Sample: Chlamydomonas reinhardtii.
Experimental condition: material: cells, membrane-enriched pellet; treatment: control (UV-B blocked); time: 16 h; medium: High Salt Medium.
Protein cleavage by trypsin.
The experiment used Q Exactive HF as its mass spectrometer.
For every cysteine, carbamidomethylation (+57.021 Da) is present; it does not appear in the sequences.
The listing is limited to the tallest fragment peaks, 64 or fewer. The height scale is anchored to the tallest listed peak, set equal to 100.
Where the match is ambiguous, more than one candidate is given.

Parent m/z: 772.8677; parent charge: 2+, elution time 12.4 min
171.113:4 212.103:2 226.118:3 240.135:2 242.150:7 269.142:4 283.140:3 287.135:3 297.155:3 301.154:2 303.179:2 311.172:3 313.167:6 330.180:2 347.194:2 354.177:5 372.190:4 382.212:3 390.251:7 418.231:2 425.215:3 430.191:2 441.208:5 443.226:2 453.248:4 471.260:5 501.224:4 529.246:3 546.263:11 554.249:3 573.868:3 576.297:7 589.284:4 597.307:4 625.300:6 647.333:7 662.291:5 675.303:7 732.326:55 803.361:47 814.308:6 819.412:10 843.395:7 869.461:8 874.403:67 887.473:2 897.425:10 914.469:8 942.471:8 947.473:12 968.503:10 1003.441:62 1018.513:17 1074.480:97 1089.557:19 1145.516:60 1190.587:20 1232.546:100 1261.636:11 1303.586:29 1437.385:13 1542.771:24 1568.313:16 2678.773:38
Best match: VAAASAAEAAGEGGEAGR
Certainty: confident
Modifications: none
Monoisotopic mass: 1543.7227 Da
Bonds covered: 12 of 17
From protein: Uncharacterized protein (CHLRE_15g634600v5, A0A2K3CWC1)
Protein's organism: Chlamydomonas reinhardtii
Residues whose order the peaks leave open: V1-A2, G13-E15, A16-R18
Peak assignments: 1232.546 -> y14; 1074.480 -> y12; 874.403 -> y10; 1003.441 -> y11; 1145.516 -> y13; 732.326 -> y8; 803.361 -> y9; 1303.586 -> y15; 546.263 -> y6; 675.303 -> y7; 242.150 -> b3; 471.260 -> b6; 453.248 -> b6-H2O; 171.113 -> b2; 382.212 -> b5-H2O; 303.179 -> y3